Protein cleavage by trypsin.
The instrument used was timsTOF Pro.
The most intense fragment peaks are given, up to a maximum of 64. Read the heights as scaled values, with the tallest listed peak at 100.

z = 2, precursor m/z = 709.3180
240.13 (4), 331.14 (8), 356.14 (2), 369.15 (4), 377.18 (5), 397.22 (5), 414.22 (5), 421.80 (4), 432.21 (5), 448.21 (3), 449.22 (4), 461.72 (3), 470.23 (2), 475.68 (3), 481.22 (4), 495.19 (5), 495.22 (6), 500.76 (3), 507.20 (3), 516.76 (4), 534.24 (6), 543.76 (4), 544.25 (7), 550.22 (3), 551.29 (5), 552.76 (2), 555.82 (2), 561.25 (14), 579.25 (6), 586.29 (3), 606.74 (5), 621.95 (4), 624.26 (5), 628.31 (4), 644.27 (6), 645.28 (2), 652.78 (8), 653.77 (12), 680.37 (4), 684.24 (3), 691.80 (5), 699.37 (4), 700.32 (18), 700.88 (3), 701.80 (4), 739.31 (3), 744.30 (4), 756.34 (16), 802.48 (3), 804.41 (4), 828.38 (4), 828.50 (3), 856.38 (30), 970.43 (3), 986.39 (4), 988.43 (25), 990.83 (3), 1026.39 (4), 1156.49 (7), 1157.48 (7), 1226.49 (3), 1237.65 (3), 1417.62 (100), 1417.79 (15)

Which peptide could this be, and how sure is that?
IGC(cam)VMTGHNADSR
Chance of being right: 0.99
Competing matches: none close

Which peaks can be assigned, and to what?
| m/z | ion |
|---|---|
| 377.18 | y3 +DSR |
| 448.21 | y4 +A |
| 756.34 | y7 +GHN |
| 988.43 | y9 +MT |
| 544.25 | y10(2+) +V |
| 624.26 | y11(2+) +C(cam) |
| 652.78 | y12(2+) +G |
| 331.14 | b3 +IGC(cam) |
| 561.25 | b5 +VM |
| 856.38 | b8 +TGH |
| 970.43 | b9 +N |
| 1156.49 | b11 +AD |
| 739.31 | y7-NH3 |
| 644.27 | y12-NH3(2+) |
| 1226.49 | b12-NH3 |
| 828.38 | a8 |
| 700.32 | precursor-H2O(2+) |
| 1417.62 | precursor |
| 1157.48 | b11 iso1 |

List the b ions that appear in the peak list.
b3, b5, b8, b9 and b11.

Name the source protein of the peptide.
Proteasome subunit alpha type (LOC110507572, A0A060XD16, Oncorhynchus mykiss), residues 76 to 88 (other genes whose proteins hold it: 5).

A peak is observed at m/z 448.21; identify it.
The peak at m/z 448.21 comes from y4, that is, the last 4 residues (ADSR), charge 1+.